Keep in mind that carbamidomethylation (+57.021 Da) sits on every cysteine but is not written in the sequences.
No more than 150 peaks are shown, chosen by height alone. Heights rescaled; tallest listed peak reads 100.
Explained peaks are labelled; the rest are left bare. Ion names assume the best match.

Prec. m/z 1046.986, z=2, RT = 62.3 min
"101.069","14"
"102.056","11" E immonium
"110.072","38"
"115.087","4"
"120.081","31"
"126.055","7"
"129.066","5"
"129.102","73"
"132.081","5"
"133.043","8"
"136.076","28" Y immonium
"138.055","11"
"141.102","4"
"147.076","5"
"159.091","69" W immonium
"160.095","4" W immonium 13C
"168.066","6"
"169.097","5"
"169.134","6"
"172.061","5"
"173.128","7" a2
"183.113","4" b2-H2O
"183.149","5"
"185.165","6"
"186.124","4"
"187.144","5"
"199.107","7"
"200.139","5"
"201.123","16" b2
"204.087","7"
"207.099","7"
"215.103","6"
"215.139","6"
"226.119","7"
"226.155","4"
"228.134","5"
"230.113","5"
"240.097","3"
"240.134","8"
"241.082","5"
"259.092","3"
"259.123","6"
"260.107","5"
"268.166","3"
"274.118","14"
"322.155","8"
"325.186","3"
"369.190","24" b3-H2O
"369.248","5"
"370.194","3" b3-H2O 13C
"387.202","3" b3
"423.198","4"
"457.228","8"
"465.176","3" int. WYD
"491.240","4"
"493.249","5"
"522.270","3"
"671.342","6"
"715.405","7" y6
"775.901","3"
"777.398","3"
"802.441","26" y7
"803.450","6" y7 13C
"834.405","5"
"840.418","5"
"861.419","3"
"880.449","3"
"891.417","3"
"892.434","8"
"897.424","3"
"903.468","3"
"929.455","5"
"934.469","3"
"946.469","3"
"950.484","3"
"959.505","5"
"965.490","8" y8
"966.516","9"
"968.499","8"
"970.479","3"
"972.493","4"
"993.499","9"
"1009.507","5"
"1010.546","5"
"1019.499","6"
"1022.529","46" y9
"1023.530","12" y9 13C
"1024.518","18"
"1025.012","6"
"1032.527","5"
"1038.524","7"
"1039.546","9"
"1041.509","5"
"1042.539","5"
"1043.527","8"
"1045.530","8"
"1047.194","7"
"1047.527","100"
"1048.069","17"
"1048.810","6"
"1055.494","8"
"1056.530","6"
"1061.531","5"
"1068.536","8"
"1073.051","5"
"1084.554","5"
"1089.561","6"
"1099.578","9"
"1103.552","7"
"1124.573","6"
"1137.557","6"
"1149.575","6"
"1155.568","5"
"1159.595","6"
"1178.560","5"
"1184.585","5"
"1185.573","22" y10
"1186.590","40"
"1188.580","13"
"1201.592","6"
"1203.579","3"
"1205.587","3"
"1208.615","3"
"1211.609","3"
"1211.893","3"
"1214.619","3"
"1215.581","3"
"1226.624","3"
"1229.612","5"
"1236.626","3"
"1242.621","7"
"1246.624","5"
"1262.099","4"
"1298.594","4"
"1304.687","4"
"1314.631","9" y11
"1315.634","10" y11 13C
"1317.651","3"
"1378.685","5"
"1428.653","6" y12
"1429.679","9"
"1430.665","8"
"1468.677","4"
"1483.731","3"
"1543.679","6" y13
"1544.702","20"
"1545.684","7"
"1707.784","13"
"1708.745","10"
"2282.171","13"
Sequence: ISWYDNEYGYSNRVVDL
Assignment confidence: very strong, 99%
Mods: none; Chemical formula: C95H133N23O31; Calculated monoisotopic mass: 2091.9538 Da; Intensity explained: 25%; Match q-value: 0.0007

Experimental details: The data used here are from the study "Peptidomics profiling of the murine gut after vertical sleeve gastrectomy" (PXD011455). The biological material was derived from Mus musculus. Sample conditions: extract: 80% acetonitrile supernatant, HLB solid phase extraction, reduced and alkylated peptides. No protease was added before measurement. The measurements were made on Q Exactive.